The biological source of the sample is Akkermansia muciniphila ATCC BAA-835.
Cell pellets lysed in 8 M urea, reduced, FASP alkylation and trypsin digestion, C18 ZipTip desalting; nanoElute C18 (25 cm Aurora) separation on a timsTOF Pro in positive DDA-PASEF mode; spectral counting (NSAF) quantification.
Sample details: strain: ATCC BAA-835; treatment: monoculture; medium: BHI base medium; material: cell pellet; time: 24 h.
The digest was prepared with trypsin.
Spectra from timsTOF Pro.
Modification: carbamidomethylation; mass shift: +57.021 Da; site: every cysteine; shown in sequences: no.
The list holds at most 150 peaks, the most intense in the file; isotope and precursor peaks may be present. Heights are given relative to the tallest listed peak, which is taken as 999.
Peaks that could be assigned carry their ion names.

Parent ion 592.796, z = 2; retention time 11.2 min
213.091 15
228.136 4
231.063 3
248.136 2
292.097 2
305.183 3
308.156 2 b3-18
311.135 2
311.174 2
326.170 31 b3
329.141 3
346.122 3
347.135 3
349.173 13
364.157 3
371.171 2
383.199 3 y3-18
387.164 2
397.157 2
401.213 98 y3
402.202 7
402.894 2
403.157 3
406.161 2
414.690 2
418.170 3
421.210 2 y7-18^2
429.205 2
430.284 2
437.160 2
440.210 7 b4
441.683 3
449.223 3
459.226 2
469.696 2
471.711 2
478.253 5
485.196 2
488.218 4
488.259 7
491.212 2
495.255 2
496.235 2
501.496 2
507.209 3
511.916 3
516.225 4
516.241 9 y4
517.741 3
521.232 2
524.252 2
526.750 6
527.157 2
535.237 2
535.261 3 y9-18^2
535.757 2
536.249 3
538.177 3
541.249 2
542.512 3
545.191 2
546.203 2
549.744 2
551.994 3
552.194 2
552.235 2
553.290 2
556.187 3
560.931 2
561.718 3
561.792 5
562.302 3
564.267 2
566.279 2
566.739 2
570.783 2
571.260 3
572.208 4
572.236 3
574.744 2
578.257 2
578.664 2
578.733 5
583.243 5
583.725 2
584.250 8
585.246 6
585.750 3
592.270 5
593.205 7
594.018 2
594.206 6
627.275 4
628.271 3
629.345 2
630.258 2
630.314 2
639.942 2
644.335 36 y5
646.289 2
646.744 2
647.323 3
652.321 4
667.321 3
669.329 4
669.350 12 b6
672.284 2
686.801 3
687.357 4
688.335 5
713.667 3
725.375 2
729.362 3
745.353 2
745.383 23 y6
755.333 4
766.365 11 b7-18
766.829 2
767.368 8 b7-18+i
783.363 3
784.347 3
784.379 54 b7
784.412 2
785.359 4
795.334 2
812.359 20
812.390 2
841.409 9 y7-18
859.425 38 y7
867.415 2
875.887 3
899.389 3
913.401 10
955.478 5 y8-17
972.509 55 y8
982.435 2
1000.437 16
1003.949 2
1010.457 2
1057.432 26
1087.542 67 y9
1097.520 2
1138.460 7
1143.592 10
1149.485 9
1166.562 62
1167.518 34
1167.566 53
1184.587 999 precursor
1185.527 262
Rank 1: PDLNTKDPER
Confidence in the match: firm
Other contenders: none found
Elemental formula: C49H81N15O19 | Theoretical neutral mass: 1183.5833 Da | Protein match: Large ribosomal subunit protein uL11 (rplK, B2UQY6) | Location: 114-123 | Protein's organism: Akkermansia muciniphila | Precursor neutral mass: 1183.577 Da